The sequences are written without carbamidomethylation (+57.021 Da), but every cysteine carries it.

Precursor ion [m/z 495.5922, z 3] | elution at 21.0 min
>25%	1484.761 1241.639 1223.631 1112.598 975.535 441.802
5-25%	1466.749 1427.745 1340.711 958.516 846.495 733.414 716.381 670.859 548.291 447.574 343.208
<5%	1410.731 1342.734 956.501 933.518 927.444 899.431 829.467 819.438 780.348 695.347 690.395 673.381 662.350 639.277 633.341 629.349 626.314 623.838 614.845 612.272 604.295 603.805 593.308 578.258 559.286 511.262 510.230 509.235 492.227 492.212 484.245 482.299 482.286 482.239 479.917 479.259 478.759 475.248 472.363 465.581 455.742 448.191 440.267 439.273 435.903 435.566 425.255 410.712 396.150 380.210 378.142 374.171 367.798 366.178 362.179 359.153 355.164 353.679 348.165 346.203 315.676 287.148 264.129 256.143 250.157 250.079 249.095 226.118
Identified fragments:
y3	343.208
y4^2	250.157
y6	733.414
y7	846.495
y8	975.535
y9	1112.598
y10	1241.639
y11	1340.711
y11^2	670.859
y11^3	447.574
y12	1427.745
b5	510.230
b6	639.277
y4-17	482.286
y5-17	629.349
y6-17	716.381
y7-17	829.467
y8-17	958.516
y8-18^2	479.259
y9-17^2	548.291
y10-18	1223.631
y11-17^2	662.350
y12-17	1410.731
b3-18	226.118
b4-18	355.164
b5-18	492.227
a5	482.239
p	1484.761
VEH-18 internal	348.165
VEH internal	366.178
EHE-18 internal	378.142
EHE internal	396.150
EHEI internal	509.235
Assignment: GSVEHEISFRPAR
Confidence: 0.99
Molecular formula: C64H101N21O20 | Calculated mass: 1483.7532 Da | Backbone bonds with an ion: 9 of 12 | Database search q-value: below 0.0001 | Protein: Aconitate hydratase (acnA, A0A0H3CE29) | Position in protein: 75-87 | Protein's organism: Caulobacter vibrioides

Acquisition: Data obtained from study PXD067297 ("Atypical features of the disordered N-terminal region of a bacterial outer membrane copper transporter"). Sample from Caulobacter vibrioides NA1000. Proteins were cut into peptides with trypsin. Spectra from timsTOF Pro.